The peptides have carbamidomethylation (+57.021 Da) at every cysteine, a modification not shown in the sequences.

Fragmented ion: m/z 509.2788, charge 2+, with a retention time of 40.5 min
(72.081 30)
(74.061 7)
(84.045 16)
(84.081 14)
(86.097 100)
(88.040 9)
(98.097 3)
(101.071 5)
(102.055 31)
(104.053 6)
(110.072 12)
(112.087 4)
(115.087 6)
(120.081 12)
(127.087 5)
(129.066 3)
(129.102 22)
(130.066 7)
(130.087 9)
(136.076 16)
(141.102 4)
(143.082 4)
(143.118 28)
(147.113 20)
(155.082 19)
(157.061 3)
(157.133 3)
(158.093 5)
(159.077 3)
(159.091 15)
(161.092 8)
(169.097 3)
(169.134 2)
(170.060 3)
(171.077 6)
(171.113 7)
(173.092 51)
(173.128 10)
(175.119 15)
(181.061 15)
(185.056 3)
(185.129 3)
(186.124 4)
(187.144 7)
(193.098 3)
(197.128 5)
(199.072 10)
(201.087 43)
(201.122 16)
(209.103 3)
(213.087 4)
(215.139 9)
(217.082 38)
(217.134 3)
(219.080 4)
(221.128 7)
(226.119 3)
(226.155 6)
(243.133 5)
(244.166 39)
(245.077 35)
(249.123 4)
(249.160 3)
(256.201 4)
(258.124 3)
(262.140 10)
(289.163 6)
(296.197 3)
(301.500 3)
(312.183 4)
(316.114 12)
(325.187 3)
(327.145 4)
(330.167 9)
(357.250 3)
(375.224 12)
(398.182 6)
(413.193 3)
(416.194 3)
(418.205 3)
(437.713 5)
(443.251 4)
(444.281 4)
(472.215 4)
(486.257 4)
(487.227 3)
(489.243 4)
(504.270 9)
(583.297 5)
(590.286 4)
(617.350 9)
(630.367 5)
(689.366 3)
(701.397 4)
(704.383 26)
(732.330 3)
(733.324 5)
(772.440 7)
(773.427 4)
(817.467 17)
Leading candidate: AEISLELDK, probability 99%
Elemental formula: C44H76N10O17; Calculated mass: 1016.5390 Da; Precursor error: +4.0 ppm; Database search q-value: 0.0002; Neutral mass: 1016.543 Da; Residues the ladder does not order: A1-E2
Annotated peaks: {"147.113": "y_1", "262.140": "y_2", "375.224": "y_3", "504.270": "y_4", "617.350": "y_5", "704.383": "y_6", "817.467": "y_7", "201.087": "b_2", "129.102": "y_1-H2O", "130.087": "y_1-NH3", "486.257": "y_4-H2O", "173.092": "a_2", "330.167": "internal-EIS", "443.251": "internal-EISL", "84.045": "Imm-E-H2O", "84.081": "Imm-K-NH3", "86.097": "Imm-L/I", "88.040": "Imm-D", "102.055": "Imm-E"}

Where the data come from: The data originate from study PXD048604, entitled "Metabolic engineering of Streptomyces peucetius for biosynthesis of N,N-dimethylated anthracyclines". The origin of the sample is Streptomyces peucetius subsp. caesius. The digesting enzyme was trypsin. The measurements used Q Exactive HF as the mass spectrometer and HCD for fragmentation.